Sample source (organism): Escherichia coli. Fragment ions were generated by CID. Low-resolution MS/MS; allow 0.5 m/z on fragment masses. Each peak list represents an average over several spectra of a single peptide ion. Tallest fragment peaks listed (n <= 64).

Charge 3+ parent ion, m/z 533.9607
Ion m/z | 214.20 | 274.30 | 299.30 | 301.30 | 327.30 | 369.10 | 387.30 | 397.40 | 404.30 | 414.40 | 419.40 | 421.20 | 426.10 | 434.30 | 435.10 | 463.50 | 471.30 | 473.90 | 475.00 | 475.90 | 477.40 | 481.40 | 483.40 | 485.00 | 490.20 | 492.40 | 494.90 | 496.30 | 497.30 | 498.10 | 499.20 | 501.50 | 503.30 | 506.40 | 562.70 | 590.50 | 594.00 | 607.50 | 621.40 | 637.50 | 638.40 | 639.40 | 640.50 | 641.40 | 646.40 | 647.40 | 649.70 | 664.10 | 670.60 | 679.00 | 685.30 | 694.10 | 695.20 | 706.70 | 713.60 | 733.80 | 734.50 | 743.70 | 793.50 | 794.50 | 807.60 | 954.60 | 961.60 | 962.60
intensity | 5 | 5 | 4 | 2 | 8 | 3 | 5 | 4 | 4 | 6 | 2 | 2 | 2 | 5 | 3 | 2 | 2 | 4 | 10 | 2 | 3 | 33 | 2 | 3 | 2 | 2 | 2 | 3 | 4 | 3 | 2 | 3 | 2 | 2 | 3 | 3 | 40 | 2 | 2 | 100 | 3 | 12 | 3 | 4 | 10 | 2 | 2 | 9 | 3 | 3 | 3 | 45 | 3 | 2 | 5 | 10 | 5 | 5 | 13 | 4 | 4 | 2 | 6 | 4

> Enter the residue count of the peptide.
15 residues long.

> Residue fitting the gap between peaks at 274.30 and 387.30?
Difference 113.00, in line with leucine or isoleucine (L/I) (residue mass 113.08).

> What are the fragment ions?
274.30 = y2, 387.30 = y3, 646.40 = y5, 793.50 = y6, 961.60 = y8, 481.40 = y8 2+, 594.00 = y10 2+, 637.50 = y11 2+, 694.10 = y12 2+, 214.20 = b3, 327.30 = b4, 414.40 = b5, 639.40 = b7, 807.60 = b9, 404.30 = b9 2+, 954.60 = b10, 664.10 = b13 2+, 621.40 = b7-H2O, 640.50 = b7 iso1, 647.40 = y5 iso1, 794.50 = y6 iso1, 962.60 = y8 iso1

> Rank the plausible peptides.
GGVISPQPAFMQLVR, firm

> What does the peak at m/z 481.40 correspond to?
m/z 481.40 is y8 2+: the last 8 residues (PAFMQLVR), charge 2+.